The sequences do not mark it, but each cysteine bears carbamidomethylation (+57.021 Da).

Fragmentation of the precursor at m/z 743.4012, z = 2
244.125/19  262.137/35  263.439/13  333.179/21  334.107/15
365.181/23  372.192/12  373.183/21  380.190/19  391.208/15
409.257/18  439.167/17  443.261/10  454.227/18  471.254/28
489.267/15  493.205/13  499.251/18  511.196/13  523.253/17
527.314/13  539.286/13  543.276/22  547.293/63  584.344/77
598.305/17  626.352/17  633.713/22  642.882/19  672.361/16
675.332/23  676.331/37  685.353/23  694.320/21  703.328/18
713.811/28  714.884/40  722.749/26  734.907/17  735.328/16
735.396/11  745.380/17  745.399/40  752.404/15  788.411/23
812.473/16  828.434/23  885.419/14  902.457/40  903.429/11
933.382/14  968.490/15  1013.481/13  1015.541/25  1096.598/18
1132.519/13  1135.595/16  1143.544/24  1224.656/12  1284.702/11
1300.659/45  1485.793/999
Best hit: GKGEVINLEGVGADK
Chance of being right: 99%
Mods: none | Molecular formula: C63H108N18O23 | Calculated mass: 1484.7835 Da | Mass error: +2.9 ppm | Intensity explained: 65% | Precursor neutral mass: 1484.788 Da | Termini: one end was not made by the enzyme | Residues whose order the peaks leave open: G3-E4, E9-G10, D14-K15
Peaks accounted for:
m/z 244.125: y2-H2O
m/z 262.137: y2
m/z 333.179: y3
m/z 372.192: b4
m/z 443.261: a5
m/z 454.227: b5-NH3
m/z 471.254: b5
m/z 489.267: y5
m/z 584.344: b6
m/z 675.332: y7
m/z 714.884: y14(2+)
m/z 788.411: y8
m/z 885.419: y9-NH3
m/z 902.457: y9
m/z 1015.541: y10
m/z 1096.598: b11
m/z 1135.595: b12-H2O
m/z 1224.656: b13
m/z 1300.659: y13
m/z 1485.793: parent

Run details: Origin (species): Flavobacterium johnsoniae. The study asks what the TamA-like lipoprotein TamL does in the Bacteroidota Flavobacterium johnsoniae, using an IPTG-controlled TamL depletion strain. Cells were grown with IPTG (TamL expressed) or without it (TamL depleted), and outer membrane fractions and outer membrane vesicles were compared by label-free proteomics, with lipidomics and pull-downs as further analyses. Experimental condition: medium: CYE medium. Digested with trypsin. The measurements were made on timsTOF Pro.